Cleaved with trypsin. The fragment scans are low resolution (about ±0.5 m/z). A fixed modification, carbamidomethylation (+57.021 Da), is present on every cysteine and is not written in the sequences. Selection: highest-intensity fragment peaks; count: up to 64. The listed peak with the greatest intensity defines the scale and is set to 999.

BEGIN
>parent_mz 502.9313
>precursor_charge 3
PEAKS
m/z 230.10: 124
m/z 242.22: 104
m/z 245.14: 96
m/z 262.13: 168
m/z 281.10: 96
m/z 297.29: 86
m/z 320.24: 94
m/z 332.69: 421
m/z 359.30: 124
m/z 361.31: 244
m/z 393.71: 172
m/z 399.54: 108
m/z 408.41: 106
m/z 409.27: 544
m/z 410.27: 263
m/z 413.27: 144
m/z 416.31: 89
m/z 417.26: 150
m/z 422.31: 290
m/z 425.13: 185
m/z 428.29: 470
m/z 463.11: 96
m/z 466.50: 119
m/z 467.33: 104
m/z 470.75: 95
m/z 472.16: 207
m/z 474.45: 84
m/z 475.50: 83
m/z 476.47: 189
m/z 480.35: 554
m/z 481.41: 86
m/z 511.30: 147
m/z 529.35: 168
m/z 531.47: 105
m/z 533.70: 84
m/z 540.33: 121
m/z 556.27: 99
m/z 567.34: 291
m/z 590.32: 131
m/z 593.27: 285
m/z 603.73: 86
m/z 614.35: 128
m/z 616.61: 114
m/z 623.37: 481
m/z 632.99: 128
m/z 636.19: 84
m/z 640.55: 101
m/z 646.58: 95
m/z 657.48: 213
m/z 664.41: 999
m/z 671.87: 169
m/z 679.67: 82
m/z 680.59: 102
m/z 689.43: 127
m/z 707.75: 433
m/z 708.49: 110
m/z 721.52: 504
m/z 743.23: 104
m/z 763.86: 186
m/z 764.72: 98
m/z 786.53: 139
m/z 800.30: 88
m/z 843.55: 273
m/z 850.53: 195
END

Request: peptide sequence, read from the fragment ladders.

The uncharged mass of the precursor at m/z 502.9313 (3+) is 1505.772 Da.

y series, read from the C-terminus, starting from water plus a proton (19.018):
y ion 425.13: +406.11 = a stretch that the mass alone does not identify
y ion 567.34: +142.21 = perhaps A + A
y ion 664.41: +97.07 = P
y ion 721.52: +57.11 = G
y ion 850.53: +129.01 = E
The gap from the last y ion to the whole peptide (MH+) is 656.25, which corresponds to a stretch that the mass alone does not identify

b ions, from the N-terminus, starting at a proton (1.007):
b2 242.22: +241.21 = a gap, perhaps K/Q + L/I
b3 428.29: +186.07 = W
b4 529.35: +101.06 = T
b5 657.48: +128.13 = K/Q
b6 786.53: +129.05 = E
b7 843.55: +57.02 = G

Reading, N- to C-terminus: [241.21]WT(K/Q)EGP[142.21][406.11] (unresolved stretches are given as masses).

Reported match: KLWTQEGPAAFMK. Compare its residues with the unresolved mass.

241.21: KL, 241.179 by calculation
142.21: AA, 142.074 by calculation
406.11: FMK, 406.204 by calculation
The whole peptide comes to 1505.770 Da, against 1505.772 measured.

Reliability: 99%
Assigned peaks: 242.22 (b2), 332.69 (y6(2+)), 361.31 (y7(2+)), 393.71 (b6(2+)), 422.31 (b7(2+)), 425.13 (y3), 428.29 (b3), 470.75 (b8(2+)), 529.35 (b4), 540.33 (y10(2+)), 567.34 (y5), 657.48 (b5), 664.41 (y6), 721.52 (y7), 786.53 (b6), 843.55 (b7), 850.53 (y8)